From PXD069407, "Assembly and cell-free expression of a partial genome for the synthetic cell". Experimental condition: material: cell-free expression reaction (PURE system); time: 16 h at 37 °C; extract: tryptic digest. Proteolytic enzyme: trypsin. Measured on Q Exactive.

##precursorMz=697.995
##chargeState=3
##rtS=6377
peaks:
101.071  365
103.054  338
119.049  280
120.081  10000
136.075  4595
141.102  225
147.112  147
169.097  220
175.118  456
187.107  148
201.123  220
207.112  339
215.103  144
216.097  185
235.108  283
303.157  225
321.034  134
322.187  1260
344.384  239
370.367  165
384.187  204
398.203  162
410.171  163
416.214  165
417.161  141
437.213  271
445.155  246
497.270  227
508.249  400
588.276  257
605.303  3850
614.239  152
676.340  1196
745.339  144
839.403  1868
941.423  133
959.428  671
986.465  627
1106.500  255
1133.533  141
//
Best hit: ISQSVDDVDFFYAPADFR
Confidence: secure, 99%
Theoretical neutral mass: 2090.9585 Da
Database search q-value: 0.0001
Observed mass: 2090.963 Da
Ions assigned: 101.071 immonium Q | 120.081 immonium F | 136.075 immonium Y | 141.102 internal AP-CO | 169.097 internal AP | 175.118 y1 | 187.107 internal SV | 201.123 b2 | 207.112 internal YA-CO | 215.103 internal VD | 216.097 internal SQ | 235.108 internal YA | 303.157 y5 2+ | 322.187 y2 | 398.203 b4-H2O | 410.171 internal DFF | 416.214 b4 | 417.161 internal SVDD | 437.213 y3 | 445.155 internal DDVD | 497.270 b5-H2O | 508.249 y4 | 588.276 y5-NH3 | 605.303 y5 | 676.340 y6 | 745.339 b7 | 839.403 y7 | 941.423 b9-H2O | 959.428 b9 | 986.465 y8 | 1106.500 b10 | 1133.533 y9